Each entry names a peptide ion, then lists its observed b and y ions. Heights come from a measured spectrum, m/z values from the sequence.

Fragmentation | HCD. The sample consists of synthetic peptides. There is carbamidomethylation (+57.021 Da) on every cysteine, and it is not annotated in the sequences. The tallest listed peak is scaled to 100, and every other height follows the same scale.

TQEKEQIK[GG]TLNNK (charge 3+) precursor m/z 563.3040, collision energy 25
1201.6536 <1> <y9>
944.5524 <2> <y7>
857.4363 <9> <b7>
831.4683 <17> <y6>
793.9285 <8> <y12²⁺>
771.3995 <2> <b12²⁺>
744.3522 <11> <b6>
729.8992 <100> <y11²⁺>
714.3781 <3> <b11²⁺>
665.3779 <15> <y10²⁺>
657.3566 <4> <b10²⁺>
616.2937 <2> <b5>
601.3304 <4> <y9²⁺>
600.8146 <4> <b9²⁺>
589.3304 <34> <y5>
550.2908 <17> <b8²⁺>
536.8091 <2> <y8²⁺>
488.2827 <9> <y4>
487.2511 <1> <b4>
472.7798 <7> <y7²⁺>
429.2218 <4> <b7²⁺>
416.2378 <15> <y6²⁺>
375.1987 <7> <y3>
372.6798 <4> <b6²⁺>
359.1561 <4> <b3>
261.1557 <4> <y2>
230.1135 <31> <b2>
147.1128 <2> <y1>

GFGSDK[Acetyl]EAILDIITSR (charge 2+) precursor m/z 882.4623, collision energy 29
1559.8275 <5> <y14>
1502.8060 <3> <y13>
1415.7740 <13> <y12>
1401.7261 <1> <b13>
1300.7471 <21> <y11>
1288.6420 <3> <b12>
1175.5579 <5> <b11>
1130.6416 <70> <y10>
1060.5310 <4> <b10>
1001.5990 <97> <y9>
947.4469 <13> <b9>
930.5618 <66> <y8>
853.9516 <2> <y15²⁺>
834.3629 <13> <b8>
817.4778 <100> <y7>
780.4174 <2> <y14²⁺>
763.3257 <11> <b7>
704.3937 <57> <y6>
650.8772 <5> <y11²⁺>
634.2831 <10> <b6>
589.3668 <37> <y5>
588.2826 <2> <b11²⁺>
476.2827 <39> <y4>
464.1776 <7> <b5>
363.1987 <41> <y3>
349.1506 <5> <b4>
262.1510 <11> <y2>
262.1186 <9> <b3>
205.0972 <14> <b2>
175.1190 <7> <y1>

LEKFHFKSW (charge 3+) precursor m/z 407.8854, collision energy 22
851.4199 <6> <y6>
704.3515 <4> <y5>
655.3562 <1> <b5>
567.2925 <11> <y4>
554.7823 <100> <y8²⁺>
509.2794 <4> <b8²⁺>
490.2610 <49> <y7²⁺>
465.7634 <5> <b7²⁺>
426.2136 <5> <y6²⁺>
420.2242 <3> <y3>
352.6794 <3> <y5²⁺>
328.1818 <6> <b5²⁺>
292.1292 <6> <y2>
243.1339 <10> <b2>
205.0972 <5> <y1>

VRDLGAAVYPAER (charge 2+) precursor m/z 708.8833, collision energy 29
1242.6477 <39> <b12>
1161.5898 <42> <y11>
1113.6051 <8> <b11>
1046.5629 <31> <y10>
945.5153 <47> <b9>
933.4789 <33> <y9>
876.4574 <9> <y8>
805.4203 <22> <y7>
782.4519 <32> <b8>
734.3832 <19> <y6>
683.3835 <12> <b7>
659.3491 <12> <y12²⁺>
635.3148 <26> <y5>
612.3464 <6> <b6>
541.3093 <2> <b5>
521.7877 <2> <b10²⁺>
484.2878 <5> <b4>
473.2613 <8> <b9²⁺>
472.2514 <32> <y4>
391.7296 <3> <b8²⁺>
371.2037 <41> <b3>
304.1616 <5> <y2>
256.1768 <28> <b2>
175.1190 <100> <y1>

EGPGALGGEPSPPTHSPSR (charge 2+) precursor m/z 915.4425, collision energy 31
1546.7609 <6> <y16>
1418.7023 <25> <y14>
1305.6182 <59> <y13>
1248.5967 <16> <y12>
1191.5753 <3> <y11>
1062.5327 <100> <y10>
965.4799 <6> <y9>
878.4479 <34> <y8>
850.9212 <6> <y18²⁺>
822.4105 <25> <y17²⁺>
781.3951 <3> <y7>
768.3522 <12> <b9>
745.3734 <3> <y15²⁺>
709.8548 <6> <y14²⁺>
653.3127 <6> <y13²⁺>
583.2947 <9> <y5>
582.2882 <16> <b7>
531.7700 <6> <y10²⁺>
525.2667 <9> <b6>
446.2358 <16> <y4>
412.1827 <12> <b5>
359.2037 <16> <y3>
341.1456 <6> <b4>
187.0713 <3> <b2>
175.1190 <12> <y1>

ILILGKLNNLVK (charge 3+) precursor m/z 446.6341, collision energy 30
998.6357 <48> <y9>
885.5516 <100> <y8>
828.5302 <20> <y7>
612.9055 <6> <y11²⁺>
556.3635 <18> <y10²⁺>
499.8215 <45> <y9²⁺>
473.3082 <22> <y4>
443.2794 <17> <y8²⁺>
414.7687 <17> <y7²⁺>
359.2653 <5> <y3>
340.2595 <13> <b3>
246.1812 <27> <y2>
227.1754 <100> <b2>
147.1128 <40> <y1>

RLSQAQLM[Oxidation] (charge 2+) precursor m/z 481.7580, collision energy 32
797.4628 <30> <b7>
684.3787 <96> <b6>
556.3202 <40> <b5>
485.2831 <29> <b4>
357.2245 <5> <b3>
279.1373 <52> <y2>
278.6637 <7> <b5²⁺>
270.1924 <4> <b2>
243.1452 <4> <b4²⁺>
166.0532 <100> <y1>

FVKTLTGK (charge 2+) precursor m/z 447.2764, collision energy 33
746.4771 <22> <y7>
647.4086 <100> <y6>
519.3137 <52> <y5>
476.2867 <15> <b4>
418.2660 <17> <y4>
324.2080 <13> <y6²⁺>
305.1819 <28> <y3>
204.1343 <25> <y2>
147.1128 <81> <y1>

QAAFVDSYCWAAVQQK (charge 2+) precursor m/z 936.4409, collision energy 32
1672.7788 <8> <y14>
1601.7417 <12> <y13>
1454.6732 <25> <y12>
1355.6049 <57> <y11>
1240.5779 <29> <y10>
1153.5459 <21> <y9>
1042.4298 <2> <b9>
990.4825 <34> <y8>
830.4519 <29> <y7>
719.3359 <2> <b7>
644.3726 <47> <y6>
632.3038 <3> <b6>
573.3355 <65> <y5>
517.2769 <6> <b5>
502.2984 <52> <y4>
418.2085 <25> <b4>
403.2299 <47> <y3>
275.1714 <23> <y2>
271.1401 <100> <b3>
200.1030 <79> <b2>
147.1128 <14> <y1>
136.0737 <5> <imm Y>

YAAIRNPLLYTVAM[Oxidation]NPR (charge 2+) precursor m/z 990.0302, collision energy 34
1446.8103 <15> <b13>
1375.7732 <23> <b12>
1290.6875 <38> <y11>
1276.7048 <23> <b11>
1175.6571 <23> <b10>
1080.5507 <15> <y9>
1012.5938 <31> <b9>
967.4666 <15> <y8>
899.5098 <23> <b8>
804.4033 <15> <y7>
689.3729 <69> <b6>
604.2872 <8> <y5>
588.3322 <15> <b10²⁺>
575.3300 <69> <b5>
419.2289 <15> <b4>
386.2146 <31> <y3>
306.1448 <100> <b3>
272.1717 <85> <y2>
235.1077 <69> <b2>
175.1190 <38> <y1>

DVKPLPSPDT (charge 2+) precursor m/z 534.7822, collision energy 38
949.4989 <2> <b9>
854.4618 <11> <y8>
737.4192 <14> <b7>
726.3668 <3> <y7>
650.3872 <4> <b6>
629.3141 <2> <y6>
553.3344 <32> <b5>
516.2300 <17> <y5>
440.2504 <16> <b4>
419.1772 <10> <y4>
343.1976 <6> <b3>
332.1452 <100> <y3>
325.6972 <2> <b6²⁺>
235.0925 <12> <y2>
215.1026 <8> <b2>
120.0655 <23> <y1>

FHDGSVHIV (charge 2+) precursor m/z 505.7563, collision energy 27
863.4370 <1> <y8>
780.3423 <30> <b7>
726.3781 <40> <y7>
643.2834 <16> <b6>
611.3511 <8> <y6>
544.2150 <1> <b5>
447.2169 <31> <b8²⁺>
432.2221 <39> <y8²⁺>
400.1616 <7> <b3>
390.6748 <100> <b7²⁺>
368.2292 <8> <y3>
285.1346 <42> <b2>
231.1703 <13> <y2>
118.0863 <2> <y1>

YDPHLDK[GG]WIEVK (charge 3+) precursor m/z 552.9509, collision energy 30
1144.6361 <7> <y8>
1031.5520 <5> <y7>
916.5251 <3> <y6>
747.3910 <10> <y11²⁺>
741.3203 <2> <b6>
706.3357 <2> <b10²⁺>
689.8775 <100> <y10²⁺>
674.3872 <8> <y5>
641.3511 <26> <y9²⁺>
626.2933 <1> <b5>
585.2723 <1> <b8²⁺>
572.8217 <1> <y8²⁺>
513.2092 <2> <b4>
492.2327 <1> <b7²⁺>
488.3079 <11> <y4>
458.7662 <2> <y6²⁺>
375.2238 <9> <y3>
279.0975 <24> <b2>
246.1812 <18> <y2>
147.1128 <11> <y1>

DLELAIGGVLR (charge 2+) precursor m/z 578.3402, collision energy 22
981.5615 <1> <b10>
927.5622 <18> <y9>
868.4775 <2> <b9>
798.5196 <36> <y8>
769.4091 <2> <b8>
712.3876 <8> <b7>
685.4355 <70> <y7>
655.3661 <25> <b6>
614.3984 <67> <y6>
542.2820 <58> <b5>
501.3144 <100> <y5>
471.2449 <31> <b4>
464.2847 <12> <y9²⁺>
444.2929 <23> <y4>
399.7634 <2> <y8²⁺>
387.2714 <3> <y3>
358.1609 <59> <b3>
288.2030 <6> <y2>
229.1183 <33> <b2>
175.1190 <4> <y1>